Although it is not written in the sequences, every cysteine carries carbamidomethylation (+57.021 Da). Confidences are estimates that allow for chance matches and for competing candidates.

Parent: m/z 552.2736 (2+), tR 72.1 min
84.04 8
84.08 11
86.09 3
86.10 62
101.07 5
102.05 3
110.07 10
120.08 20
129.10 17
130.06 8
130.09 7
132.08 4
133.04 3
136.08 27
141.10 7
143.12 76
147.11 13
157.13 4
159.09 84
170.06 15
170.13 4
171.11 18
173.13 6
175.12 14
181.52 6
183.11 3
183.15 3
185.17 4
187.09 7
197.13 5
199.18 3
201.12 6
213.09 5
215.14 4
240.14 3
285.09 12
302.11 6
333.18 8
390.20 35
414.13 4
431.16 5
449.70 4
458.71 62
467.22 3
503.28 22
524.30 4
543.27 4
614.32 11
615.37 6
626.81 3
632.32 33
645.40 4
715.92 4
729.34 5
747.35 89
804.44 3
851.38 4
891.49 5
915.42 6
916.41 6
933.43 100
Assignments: y1 at 147.11 | y3 at 333.18 | y4 at 390.20 | y5 at 503.28 | y6 at 632.32 | y7 at 747.35 | y8 at 933.43 | y8^2+ at 467.22 | b2 at 171.11 | y1-H2O at 129.10 | y1-NH3 at 130.09 | y6-H2O at 614.32 | y7-H2O at 729.34 | y8-H2O at 915.42 | y8-NH3 at 916.41 | y8-NH3^2+ at 458.71 | a2 at 143.12 | parent-H2O^2+ at 543.27 | internal-WD at 302.11 | internal-WDE at 431.16 | immonium E-H2O at 84.04 | immonium K-NH3 at 84.08 | immonium L/I at 86.10 | immonium E at 102.05 | immonium W at 159.09
First choice: GLWDELGGEK
Confidence: 99%
Modifications: none
Chemical formula: C49H74N12O17
Monoisotopic mass: 1102.5295 Da
Precursor mass error: +2.9 ppm
Explained intensity: 75%
Backbone bonds with an ion: 7 of 9
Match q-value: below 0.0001
Protein match: RRP12 HEAT domain-containing protein (TGME49_202980, S8GNM8)
Residues: 517-526
Organism: Toxoplasma gondii

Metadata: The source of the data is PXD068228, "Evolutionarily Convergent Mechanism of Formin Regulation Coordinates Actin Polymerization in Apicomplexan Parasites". The material is from Toxoplasma gondii ME49. Sample details: strain: ME49; extract: in-gel tryptic digest. Protein cleavage by trypsin. The spectra were recorded on Orbitrap Eclipse.